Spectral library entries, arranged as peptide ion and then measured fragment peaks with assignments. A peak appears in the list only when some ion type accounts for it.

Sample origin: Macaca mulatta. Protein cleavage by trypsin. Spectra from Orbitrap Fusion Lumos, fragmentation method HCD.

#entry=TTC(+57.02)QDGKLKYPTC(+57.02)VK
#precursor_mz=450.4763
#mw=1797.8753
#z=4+
| m/z | intensité | attribution |
| :-: | :-: | :-: |
| 895.469 | 140 | y7 |
| 767.376 | 397 | y6 |
| 718.882 | 185 | y12++ |
| 710.372 | 221 | y12-NH3++ |
| 709.878 | 103 | y12-H2O++ |
| 654.854 | 197 | y11++ |
| 604.313 | 999 | y5 |
| 597.338 | 90 | y10++ |
| 532.934 | 182 | y13+++ |
| 507.261 | 176 | y4 |
| 458.206 | 83 | int(PTC(+57.02)V) |
| 406.212 | 136 | y3 |
| 404.123 | 88 | int(C(+57.02)QD) |
| 398.562 | 88 | y10+++ |
| 359.138 | 79 | int(PTC(+57.02)) |
| 302.660 | 330 | y5++ |
| 289.096 | 103 | int(C(+57.02)Q) |
| 262.086 | 139 | int(TC(+57.02)) |
| 203.102 | 134 | b2 |
| 175.107 | 318 | a2 |
| 147.112 | 150 | y1 |
END
Reliability: 0.99

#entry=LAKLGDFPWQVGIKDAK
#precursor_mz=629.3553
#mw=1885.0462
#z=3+
| m/z | intensité | attribution |
| :-: | :-: | :-: |
| 1141.651 | 323 | y10 |
| 1028.559 | 257 | b9 |
| 858.510 | 405 | y8 |
| 851.461 | 265 | y15++ |
| 841.480 | 351 | y8-NH3 |
| 787.425 | 500 | y14++ |
| 745.423 | 571 | b7 |
| 730.447 | 737 | y7 |
| 644.852 | 245 | y11++ |
| 631.378 | 927 | y6 |
| 571.320 | 366 | y10++ |
| 562.802 | 259 | y10-NH3++ |
| 426.309 | 487 | b4 |
| 412.197 | 411 | int(PWQ) |
| 313.225 | 191 | b3 |
| 218.150 | 999 | y2 |
| 200.140 | 206 | y2-H2O |
| 159.091 | 220 | immonium W |
| 157.134 | 244 | a2 |
END
Reliability: 0.99